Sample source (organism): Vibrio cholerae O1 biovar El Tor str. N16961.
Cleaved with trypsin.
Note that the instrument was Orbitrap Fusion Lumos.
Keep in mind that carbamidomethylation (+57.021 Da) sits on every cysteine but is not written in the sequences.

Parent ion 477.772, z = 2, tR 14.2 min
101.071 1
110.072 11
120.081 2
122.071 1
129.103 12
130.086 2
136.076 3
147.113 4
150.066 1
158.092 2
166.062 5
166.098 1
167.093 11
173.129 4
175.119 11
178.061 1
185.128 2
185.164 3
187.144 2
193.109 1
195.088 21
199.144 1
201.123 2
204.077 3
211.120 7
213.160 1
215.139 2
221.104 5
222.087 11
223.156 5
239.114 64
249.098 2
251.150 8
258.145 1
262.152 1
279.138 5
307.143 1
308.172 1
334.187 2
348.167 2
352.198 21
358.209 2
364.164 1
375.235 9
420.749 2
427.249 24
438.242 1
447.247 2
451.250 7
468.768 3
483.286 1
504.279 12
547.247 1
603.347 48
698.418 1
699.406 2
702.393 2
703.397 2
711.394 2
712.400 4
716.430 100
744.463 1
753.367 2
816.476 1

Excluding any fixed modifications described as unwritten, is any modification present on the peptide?
Nope.

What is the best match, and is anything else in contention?
THLVESIR (confidence 0.99)

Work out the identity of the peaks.
immonium H	110.072
y1-NH3	158.092
int. SI-CO	173.129
y1	175.119
int. LV-CO	185.164
int. SI	201.123
a2	211.120
int. LV	213.160
b2-H2O	221.104
int. HL-CO	223.156
b2	239.114
int. HL	251.150
b3-H2O	334.187
b3	352.198
y3-NH3	358.209
y3	375.235
y7++	427.249
p-H2O++	468.768
y4	504.279
y5	603.347
y6-H2O	698.418
y6-NH3	699.406
y6	716.430

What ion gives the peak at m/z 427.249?
The peak at m/z 427.249 comes from y7++, that is, the last 7 residues (HLVESIR), charge 2+.

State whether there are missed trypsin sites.
There are none.

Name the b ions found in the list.
b2 and b3.

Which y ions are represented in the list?
y1, y3, y4, y5, y6 and y7.